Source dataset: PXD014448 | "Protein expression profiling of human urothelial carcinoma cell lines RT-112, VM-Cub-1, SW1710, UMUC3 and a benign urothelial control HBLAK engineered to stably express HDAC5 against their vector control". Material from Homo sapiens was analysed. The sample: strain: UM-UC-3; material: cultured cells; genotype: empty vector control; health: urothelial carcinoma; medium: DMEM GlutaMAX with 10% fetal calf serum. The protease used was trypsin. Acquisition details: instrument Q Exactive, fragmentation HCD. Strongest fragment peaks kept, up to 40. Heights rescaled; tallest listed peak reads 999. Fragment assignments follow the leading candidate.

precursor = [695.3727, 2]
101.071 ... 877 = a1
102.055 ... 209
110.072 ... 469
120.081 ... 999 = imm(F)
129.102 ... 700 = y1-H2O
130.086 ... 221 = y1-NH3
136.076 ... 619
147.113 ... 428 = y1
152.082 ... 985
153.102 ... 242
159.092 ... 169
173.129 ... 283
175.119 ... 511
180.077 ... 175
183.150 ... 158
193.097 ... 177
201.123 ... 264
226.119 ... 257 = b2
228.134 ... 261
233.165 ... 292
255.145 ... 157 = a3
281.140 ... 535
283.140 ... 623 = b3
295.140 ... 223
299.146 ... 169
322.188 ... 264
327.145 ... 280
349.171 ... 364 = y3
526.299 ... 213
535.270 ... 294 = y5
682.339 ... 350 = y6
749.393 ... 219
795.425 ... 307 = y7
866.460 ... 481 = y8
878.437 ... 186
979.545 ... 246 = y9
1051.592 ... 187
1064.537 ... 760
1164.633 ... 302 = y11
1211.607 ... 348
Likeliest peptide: (cam)-APGQLALFSVSDK 0.70